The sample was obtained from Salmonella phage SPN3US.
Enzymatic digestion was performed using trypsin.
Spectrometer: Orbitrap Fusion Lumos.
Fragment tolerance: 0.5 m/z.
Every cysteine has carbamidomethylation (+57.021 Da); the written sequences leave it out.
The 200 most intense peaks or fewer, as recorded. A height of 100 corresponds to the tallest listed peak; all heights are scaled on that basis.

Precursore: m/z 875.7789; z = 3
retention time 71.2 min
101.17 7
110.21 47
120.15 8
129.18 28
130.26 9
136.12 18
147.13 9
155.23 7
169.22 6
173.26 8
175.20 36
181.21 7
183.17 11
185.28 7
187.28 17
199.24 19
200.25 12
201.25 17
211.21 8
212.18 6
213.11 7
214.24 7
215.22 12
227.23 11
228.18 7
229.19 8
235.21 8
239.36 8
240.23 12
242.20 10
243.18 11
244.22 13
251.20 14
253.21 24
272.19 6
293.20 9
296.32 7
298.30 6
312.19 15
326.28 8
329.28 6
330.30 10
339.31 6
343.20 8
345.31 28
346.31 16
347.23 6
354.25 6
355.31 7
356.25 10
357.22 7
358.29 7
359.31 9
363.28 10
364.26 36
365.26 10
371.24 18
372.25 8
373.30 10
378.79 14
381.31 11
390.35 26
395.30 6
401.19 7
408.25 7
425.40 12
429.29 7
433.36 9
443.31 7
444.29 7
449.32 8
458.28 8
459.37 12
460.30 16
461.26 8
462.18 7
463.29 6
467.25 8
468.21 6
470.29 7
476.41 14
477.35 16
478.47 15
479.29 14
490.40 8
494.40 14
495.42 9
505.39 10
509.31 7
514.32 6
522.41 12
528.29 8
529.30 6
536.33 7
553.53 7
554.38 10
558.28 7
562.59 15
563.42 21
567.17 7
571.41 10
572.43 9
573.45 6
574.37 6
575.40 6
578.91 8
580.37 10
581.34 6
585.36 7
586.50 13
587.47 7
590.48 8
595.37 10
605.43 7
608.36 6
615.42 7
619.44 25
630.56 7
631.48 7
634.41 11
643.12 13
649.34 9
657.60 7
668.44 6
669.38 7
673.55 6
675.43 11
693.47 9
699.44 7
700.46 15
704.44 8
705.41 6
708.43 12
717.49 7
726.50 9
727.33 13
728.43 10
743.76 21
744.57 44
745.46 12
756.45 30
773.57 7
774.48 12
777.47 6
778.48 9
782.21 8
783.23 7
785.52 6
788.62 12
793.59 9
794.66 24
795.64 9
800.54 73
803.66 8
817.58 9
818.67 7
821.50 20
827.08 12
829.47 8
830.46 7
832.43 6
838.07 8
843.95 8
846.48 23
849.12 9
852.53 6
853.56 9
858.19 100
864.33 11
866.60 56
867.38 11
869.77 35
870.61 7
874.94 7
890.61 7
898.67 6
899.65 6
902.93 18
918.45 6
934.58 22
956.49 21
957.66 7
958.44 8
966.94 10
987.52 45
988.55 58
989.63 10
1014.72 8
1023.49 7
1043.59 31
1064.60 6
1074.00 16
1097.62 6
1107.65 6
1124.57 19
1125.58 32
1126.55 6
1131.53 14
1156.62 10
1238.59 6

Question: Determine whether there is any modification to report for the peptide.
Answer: No reportable modification.

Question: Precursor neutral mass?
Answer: 2624.315 Da; that is (m/z − 1.00728) times 3.

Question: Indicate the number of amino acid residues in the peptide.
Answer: Length: 22 residues.

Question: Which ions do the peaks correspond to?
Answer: y1 +R 175.20, y3 +SK 390.35, y4 +D 505.39, y5 +N 619.44, y6 +H 756.45, y8 +SL 956.49, y9 +S 1043.59, y10 +L 1156.62, y11++ +Q 643.12, y12++ +D 700.46, y14++ +YE 846.48, y15++ +I 902.93, y16++ +Q 966.94, y19++ +DTL 1131.53, y20+++ +H 800.54, b2 +LL 227.23, b3 +H 364.26, b4++ +D 240.23, b5 +T 580.37, b6 +L 693.47, b7 +Q 821.50, b8 +I 934.58, b9 +Y 1097.62, y3-NH3 373.30, y7-NH3 852.53, b6-H2O 675.43, a2 199.24, imm H 110.21, imm Y 136.12, b3 isotope 365.26, y8 isotope 957.66

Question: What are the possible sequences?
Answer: LLHDTLQIYEDQLSSLHNDSKR (prob. 0.99)

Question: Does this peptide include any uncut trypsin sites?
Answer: 1 skipped, after K21.

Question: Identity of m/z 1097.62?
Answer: Peak at m/z 1097.62, assigned b9: the first 9 residues (LLHDTLQIY), charge 1+.

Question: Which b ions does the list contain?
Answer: b2, b3, b4, b5, b6, b7, b8 and b9.